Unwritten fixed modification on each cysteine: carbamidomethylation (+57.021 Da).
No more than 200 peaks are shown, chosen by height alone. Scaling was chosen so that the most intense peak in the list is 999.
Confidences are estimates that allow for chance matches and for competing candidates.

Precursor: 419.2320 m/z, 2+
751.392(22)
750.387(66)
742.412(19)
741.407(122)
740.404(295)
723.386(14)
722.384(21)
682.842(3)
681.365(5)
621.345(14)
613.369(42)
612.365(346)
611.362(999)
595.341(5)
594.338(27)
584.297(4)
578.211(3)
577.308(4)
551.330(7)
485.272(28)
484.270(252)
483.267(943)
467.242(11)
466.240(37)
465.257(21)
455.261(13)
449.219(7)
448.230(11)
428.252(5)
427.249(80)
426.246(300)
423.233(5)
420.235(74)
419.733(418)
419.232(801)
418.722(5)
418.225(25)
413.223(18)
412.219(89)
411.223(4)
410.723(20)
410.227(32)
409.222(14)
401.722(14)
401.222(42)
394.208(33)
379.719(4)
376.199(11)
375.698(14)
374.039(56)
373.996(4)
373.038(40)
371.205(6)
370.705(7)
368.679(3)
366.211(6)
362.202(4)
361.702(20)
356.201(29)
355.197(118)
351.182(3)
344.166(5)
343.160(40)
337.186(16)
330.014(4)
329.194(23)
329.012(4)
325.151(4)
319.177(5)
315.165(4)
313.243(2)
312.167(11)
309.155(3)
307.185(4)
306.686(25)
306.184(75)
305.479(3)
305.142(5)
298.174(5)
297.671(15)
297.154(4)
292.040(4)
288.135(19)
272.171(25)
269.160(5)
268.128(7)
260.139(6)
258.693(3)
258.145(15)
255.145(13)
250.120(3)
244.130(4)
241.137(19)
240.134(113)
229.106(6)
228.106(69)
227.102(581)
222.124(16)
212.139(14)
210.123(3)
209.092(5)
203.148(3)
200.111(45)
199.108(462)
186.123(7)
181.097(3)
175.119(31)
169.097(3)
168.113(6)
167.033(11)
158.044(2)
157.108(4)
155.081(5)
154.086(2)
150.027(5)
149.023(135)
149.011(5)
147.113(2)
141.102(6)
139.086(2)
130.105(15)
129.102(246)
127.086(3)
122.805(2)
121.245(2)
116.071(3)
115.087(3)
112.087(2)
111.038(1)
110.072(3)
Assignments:
ion	m/z
y1	175.12
y2	272.17
y3	329.19
y4	426.25
y5	483.27
y6	611.36
y6(2+)	306.18
y7	740.40
y7(2+)	370.71
b2	227.10
b3	355.20
b4	412.22
y1-18	157.11
y2-17	255.15
y3-17	312.17
y4-17	409.22
y5-17	466.24
y6-17	594.34
y6-17(2+)	297.67
y7-18(2+)	361.70
b2-18	209.09
b3-18	337.19
b4-18	394.21
a2	199.11
precursor-18(2+)	410.23
precursor-17(2+)	410.72
precursor(2+)	419.23
internal GP-28	127.09
internal GP	155.08
internal KG	186.12
internal EK-18	240.13
internal EK	258.15
internal EKG-18	297.15
internal GPGP	309.16
internal EKG	315.17
imm(R-17)	112.09
a2+i	200.11
b2+i	228.11
b2+2i	229.11
internal EK-18+i	241.14
y6-17(2+)+i	298.17
y6(2+)+i	306.69
y6(2+)+2i	307.19
b3+i	356.20
y7-18(2+)+i	362.20
y7(2+)+i	371.21
precursor-17(2+)+i	411.22
b4+i	413.22
precursor(2+)+i	419.73
precursor(2+)+2i	420.24
y4+i	427.25
y4+2i	428.25
y5-17+i	467.24
y5+i	484.27
y5+2i	485.27
y6-17+i	595.34
y6+i	612.37
y6+2i	613.37
y7+i	741.41
y7+2i	742.41
Leading candidate: PEKGPGPR [0.99]
Modified residues: none; Calculated monoisotopic mass: 836.4505 Da; Precursor error: -1.2 ppm; Explained intensity: 86%; Bonds covered: 7 of 7; From protein: Exostosin-2 (EXT2, Q93063); Protein positions: 243-250; Measured neutral mass: 836.449 Da; Order not shown by the fragments: none

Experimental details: Biological source: Homo sapiens. Fragmentation used: HCD.